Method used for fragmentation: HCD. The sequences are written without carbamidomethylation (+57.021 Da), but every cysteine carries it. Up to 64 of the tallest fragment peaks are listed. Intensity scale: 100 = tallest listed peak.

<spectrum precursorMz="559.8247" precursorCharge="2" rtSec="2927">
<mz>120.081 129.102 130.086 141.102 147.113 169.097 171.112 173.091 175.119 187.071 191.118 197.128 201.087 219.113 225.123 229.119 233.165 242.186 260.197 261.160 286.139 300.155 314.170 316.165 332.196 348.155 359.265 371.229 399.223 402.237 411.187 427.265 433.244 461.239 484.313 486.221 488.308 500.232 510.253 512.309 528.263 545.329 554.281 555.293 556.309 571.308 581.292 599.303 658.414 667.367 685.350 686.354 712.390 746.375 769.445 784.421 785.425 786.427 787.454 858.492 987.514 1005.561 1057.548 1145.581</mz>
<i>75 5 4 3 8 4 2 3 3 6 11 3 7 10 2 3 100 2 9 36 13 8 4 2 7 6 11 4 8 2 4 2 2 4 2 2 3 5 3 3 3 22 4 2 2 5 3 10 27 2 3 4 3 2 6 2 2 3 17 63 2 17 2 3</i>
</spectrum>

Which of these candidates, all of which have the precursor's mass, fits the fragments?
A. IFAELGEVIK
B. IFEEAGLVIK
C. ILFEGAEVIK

IFAELGEVIK, option A.

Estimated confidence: 0.99
Fragment annotation: 120.081 [imm(F)], 129.102 [y1-18], 130.086 [y1-17], 147.113 [y1], 171.112 [int LG], 173.091 [int AE-28], 187.071 [int GE], 191.118 [int FA-28], 201.087 [int AE], 219.113 [int FA], 229.119 [int EV], 233.165 [a2], 242.186 [y2-18], 260.197 [y2], 261.160 [b2], 286.139 [int GEV], 300.155 [int ELG], 314.170 [int AEL], 332.196 [b3], 348.155 [int FAE], 359.265 [y3], 399.223 [int LGEV], 433.244 [a4], 461.239 [b4], 488.308 [y4], 545.329 [y5], 556.309 [b5-18], 658.414 [y6], 769.445 [y7-18], 787.454 [y7], 858.492 [y8], 1005.561 [y9]